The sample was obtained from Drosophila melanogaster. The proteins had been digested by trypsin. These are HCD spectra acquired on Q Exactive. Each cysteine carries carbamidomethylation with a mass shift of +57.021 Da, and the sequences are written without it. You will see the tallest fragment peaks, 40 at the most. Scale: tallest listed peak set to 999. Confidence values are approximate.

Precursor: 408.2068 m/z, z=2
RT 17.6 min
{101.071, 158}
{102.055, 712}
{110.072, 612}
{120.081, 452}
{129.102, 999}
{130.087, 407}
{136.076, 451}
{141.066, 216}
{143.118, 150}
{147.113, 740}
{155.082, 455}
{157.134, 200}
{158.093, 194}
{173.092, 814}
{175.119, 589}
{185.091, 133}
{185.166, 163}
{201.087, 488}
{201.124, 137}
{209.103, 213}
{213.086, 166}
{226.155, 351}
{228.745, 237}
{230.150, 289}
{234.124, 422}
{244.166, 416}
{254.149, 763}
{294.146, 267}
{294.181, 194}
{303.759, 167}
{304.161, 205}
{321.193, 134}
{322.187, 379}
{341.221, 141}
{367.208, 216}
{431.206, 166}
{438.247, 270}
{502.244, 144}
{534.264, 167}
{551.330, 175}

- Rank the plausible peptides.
  AELAHM[+15.9949]K
Probability: 99%

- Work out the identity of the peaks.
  {"imm. E": 102.055, "imm. H": 110.072, "y_1-H2O": 129.102, "y_1-NH3": 130.087, "y_1": 147.113, "a_2": 173.092, "b_2": 201.087, "y_2-CH4SO": 230.150, "y_2": 294.146, "int LAH": 322.187, "y_3-CH4SO": 367.208, "y_3": 431.206, "y_4-CH4SO": 438.247, "y_4": 502.244, "y_5-CH4SO": 551.330}

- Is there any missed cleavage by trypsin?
  No site was missed.

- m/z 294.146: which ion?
  The ion observed at m/z 294.146 is y_2. It represents the last 2 residues (MK), charge 1+.

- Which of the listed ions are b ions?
  b2.

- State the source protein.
  Glucose-6-phosphate isomerase (Pgi, P52029), residues 129 to 135; number of other genes with the same peptide: 2.